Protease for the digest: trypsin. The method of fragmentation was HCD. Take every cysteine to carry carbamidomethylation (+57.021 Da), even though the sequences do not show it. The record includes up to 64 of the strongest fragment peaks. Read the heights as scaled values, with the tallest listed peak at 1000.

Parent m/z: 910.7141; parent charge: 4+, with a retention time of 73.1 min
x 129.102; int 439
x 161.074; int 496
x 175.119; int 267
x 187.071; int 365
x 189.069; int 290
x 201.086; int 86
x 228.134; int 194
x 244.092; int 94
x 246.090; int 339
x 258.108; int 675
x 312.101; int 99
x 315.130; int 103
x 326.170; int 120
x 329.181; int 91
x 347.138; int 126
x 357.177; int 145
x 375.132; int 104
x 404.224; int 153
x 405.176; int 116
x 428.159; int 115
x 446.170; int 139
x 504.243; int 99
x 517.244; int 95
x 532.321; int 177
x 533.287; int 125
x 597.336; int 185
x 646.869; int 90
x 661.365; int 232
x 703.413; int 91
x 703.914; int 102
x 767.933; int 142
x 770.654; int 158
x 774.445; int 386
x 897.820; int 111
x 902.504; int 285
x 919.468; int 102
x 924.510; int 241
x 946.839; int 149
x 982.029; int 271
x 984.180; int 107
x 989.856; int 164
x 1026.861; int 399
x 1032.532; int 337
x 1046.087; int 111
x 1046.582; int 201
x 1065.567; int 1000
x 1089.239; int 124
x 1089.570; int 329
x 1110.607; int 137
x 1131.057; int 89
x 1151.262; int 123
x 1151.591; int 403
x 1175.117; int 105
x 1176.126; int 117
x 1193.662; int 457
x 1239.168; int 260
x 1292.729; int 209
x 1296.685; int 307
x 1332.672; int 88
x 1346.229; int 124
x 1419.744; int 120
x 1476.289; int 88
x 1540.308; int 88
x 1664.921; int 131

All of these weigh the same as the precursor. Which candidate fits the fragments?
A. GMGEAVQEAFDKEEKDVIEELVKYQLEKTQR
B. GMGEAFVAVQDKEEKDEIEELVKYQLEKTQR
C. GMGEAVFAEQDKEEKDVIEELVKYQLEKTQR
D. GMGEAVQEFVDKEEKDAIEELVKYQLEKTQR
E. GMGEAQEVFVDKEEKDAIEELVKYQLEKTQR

Option D. Looking at matched b and y ions, we get 24 for A, 20 for B, 21 for C, 33 for D and 31 for E.

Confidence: 99%
Fragment ions: a2+ 161.074, y1+ 175.119, internal GE 187.071, b2+ 189.069, internal EA 201.086, internal VQ 228.134, b3+ 246.090, internal QE 258.108, a4+ 347.138, internal VQE 357.177, b4+ 375.132, y3+ 404.224, internal QEF 405.176, b5-H2O+ 428.159, b5+ 446.170, internal VQEF 504.243, y4+ 532.321, y8++ 533.287, y9++ 597.336, y10++ 646.869, y5+ 661.365, y11++ 703.413, y11++ M+1 703.914, y12++ 767.933, y6+ 774.445, y22+++ 897.820, y7+ 902.504, y15++ 924.510, y23+++ 946.839, y16++ 982.029, y24+++ 989.856, y25+++ 1032.532, y17++ 1046.087, y17++ M+1 1046.582, y8+ 1065.567, y27+++ 1089.239, y27+++ M+1 1089.570, y18++ 1110.607, y29+++ 1151.262, y29+++ M+1 1151.591, y19++ 1175.117, y9+ 1193.662, y20++ 1239.168, y10+ 1292.729, y21++ 1296.685, y22++ 1346.229, y23++ 1419.744